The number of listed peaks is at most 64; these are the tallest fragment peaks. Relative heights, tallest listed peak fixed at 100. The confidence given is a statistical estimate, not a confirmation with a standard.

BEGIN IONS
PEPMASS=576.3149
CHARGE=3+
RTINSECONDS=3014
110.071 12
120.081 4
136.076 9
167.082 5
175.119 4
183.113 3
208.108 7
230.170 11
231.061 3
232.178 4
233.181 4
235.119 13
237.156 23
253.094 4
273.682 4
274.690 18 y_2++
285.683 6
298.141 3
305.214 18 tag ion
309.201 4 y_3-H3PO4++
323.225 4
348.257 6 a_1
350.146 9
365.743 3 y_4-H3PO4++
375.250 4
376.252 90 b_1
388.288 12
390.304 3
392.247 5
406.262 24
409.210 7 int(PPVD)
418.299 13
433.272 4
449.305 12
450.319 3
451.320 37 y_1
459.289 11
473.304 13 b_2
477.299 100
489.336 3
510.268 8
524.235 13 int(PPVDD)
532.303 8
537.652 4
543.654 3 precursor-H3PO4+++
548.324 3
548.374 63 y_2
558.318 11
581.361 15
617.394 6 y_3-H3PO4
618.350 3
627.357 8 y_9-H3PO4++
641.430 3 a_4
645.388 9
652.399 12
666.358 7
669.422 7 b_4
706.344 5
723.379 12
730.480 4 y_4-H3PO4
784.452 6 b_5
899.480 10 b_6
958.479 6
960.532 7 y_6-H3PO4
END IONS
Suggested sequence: (+304.21)-APPVDDLS(+79.97)PK(+304.21), 0.99
Mods: a TMTpro tag on the N-terminus, phosphorylation on S8 and a TMTpro tag on K10
Chemical formula: C62[13C]14H126N13[15N]4O25P
Calculated mass: 1725.9199 Da
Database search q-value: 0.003
Protein: PHD finger protein 3 (PHF3, Q92576)
Organism: Homo sapiens
Neutral mass: 1725.923 Da
Specificity: one end was not made by the enzyme

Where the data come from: In terms of species, the sample is from Homo sapiens. Recorded for this sample: strain: HEC-50B; material: cells; time: 12 days culture; extract: phosphopeptides (Fe-NTA enrichment); mixed conditions: wild type and MAPK14 knockout, 2D monolayer and 3D spheroid; fraction: 2. Cleaved with trypsin. The mass spectrometer used was Orbitrap Exploris 480, with HCD as the fragmentation method.